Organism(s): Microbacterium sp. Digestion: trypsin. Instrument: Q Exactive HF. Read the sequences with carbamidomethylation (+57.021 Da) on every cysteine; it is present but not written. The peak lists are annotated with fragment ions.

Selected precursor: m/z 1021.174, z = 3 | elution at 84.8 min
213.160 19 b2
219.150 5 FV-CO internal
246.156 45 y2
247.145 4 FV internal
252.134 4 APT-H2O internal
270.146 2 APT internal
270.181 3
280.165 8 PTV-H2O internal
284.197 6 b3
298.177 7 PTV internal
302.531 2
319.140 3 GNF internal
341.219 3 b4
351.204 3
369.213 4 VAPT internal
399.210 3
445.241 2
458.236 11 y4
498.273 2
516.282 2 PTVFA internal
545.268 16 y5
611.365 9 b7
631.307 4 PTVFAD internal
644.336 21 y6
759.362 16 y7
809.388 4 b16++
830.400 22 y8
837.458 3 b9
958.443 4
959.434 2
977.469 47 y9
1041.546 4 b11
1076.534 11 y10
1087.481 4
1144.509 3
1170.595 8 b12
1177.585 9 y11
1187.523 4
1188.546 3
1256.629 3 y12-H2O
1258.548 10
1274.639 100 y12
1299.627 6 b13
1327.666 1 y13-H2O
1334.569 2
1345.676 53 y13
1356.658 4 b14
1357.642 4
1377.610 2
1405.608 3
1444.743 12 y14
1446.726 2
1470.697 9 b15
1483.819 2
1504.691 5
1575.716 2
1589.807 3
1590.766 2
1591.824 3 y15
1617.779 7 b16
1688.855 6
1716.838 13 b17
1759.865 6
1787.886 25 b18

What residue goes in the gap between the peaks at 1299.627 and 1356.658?
The match is glycine (G): gap 57.031, residue mass 57.021.

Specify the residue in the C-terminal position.
R, arginine.

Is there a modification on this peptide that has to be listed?
The answer is no.

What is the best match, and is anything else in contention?
LVAGGGRPEGFEEGNFVAPTVFADVSPDAR 99%